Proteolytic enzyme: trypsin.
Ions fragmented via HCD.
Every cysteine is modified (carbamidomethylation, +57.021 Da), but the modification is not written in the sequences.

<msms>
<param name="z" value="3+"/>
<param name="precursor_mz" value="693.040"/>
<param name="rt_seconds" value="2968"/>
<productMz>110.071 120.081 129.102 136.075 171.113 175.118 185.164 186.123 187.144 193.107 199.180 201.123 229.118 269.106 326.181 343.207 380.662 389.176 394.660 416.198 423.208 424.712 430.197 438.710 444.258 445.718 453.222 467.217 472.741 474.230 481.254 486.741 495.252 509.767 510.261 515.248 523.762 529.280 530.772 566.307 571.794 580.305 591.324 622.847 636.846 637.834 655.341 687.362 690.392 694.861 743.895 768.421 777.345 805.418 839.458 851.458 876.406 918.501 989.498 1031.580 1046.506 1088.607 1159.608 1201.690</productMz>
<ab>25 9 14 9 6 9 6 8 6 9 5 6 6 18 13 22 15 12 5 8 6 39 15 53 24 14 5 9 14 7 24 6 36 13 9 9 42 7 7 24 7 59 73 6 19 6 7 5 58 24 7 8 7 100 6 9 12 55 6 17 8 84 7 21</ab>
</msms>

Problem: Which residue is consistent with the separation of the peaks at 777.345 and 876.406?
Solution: The spacing of 99.061 matches valine (V), whose residue mass is 99.068.

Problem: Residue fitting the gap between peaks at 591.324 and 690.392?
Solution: The peaks are 99.068 apart, matching valine (V) with residue mass 99.068.

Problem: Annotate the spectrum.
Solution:
m/z 175.12: y1 +R
m/z 343.21: y3 +PA
m/z 444.26: y4 +T
m/z 591.32: y5 +F
m/z 690.39: y6 +V
m/z 805.42: y7 +D
m/z 918.50: y8 +L
m/z 1031.58: y9 +L
m/z 1088.61: y10 +G
m/z 1201.69: y11 +I
m/z 269.11: b2 +HM
m/z 777.35: b6
m/z 389.18: b6^2
m/z 876.41: b7 +V
m/z 438.71: b7^2
m/z 989.50: b8 +I
m/z 495.25: b8^2
m/z 523.76: b9^2 +G
m/z 1159.61: b10 +L
m/z 580.31: b10^2
m/z 636.85: b11^2 +L
m/z 743.90: b13^2 +DV
m/z 326.18: y3-17
m/z 380.66: b6-17^2
m/z 430.20: b7-17^2
m/z 486.74: b8-17^2
m/z 515.25: b9-17^2
m/z 571.79: b10-17^2
m/z 687.36: parent-17^3
m/z 171.11: int IG
m/z 201.12: int LD-28
m/z 229.12: int LD
m/z 110.07: imm H
m/z 120.08: imm F

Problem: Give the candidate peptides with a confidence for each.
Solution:
  HMKHENVIGLLDVFTPAR (confidence 0.99)

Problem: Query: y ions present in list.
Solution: y1, y3, y4, y5, y6, y7, y8, y9, y10 and y11.

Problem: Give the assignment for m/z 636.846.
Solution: For m/z 636.846, the assignment is b11^2: the first 11 residues (HMKHENVIGLL), charge 2+.

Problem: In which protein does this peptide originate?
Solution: Mitogen-activated protein kinase 14 (MAPK14, Q16539), residues 77 to 94.